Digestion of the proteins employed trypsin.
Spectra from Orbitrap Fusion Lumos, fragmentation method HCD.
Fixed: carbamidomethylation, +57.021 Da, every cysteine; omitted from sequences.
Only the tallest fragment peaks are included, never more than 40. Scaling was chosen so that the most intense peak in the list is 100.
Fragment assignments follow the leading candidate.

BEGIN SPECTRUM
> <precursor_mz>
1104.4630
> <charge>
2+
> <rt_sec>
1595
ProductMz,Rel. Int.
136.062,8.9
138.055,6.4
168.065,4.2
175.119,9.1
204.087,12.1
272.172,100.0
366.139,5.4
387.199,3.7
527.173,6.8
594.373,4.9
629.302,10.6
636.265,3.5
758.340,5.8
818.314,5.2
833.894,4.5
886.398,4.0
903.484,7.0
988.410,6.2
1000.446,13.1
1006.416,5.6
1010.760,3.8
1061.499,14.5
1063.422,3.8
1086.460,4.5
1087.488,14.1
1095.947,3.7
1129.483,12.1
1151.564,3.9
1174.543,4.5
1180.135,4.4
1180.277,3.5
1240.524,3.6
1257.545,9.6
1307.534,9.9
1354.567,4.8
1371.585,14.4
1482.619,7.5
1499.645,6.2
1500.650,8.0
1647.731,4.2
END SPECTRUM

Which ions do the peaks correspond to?
175.119 is y1, 272.172 is y2, 387.199 is y3, 629.302 is y5, 758.340 is y6, 886.398 is y7, 1000.446 is y8, 1095.947 is precursor-NH3++, 1129.483 is y9, 1240.524 is y10-NH3, 1257.545 is y10, 1354.567 is y11-NH3, 1371.585 is y11, 1482.619 is y12-NH3, 1499.645 is y12, 1500.650 is y12 isotope

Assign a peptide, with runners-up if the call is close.
1) GTDSSNFQNQENQENQDPR (prob. 0.99)

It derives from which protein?
Nucleolar and spindle-associated protein 1 (Nusap1, Q9ERH4), residues 114 to 132.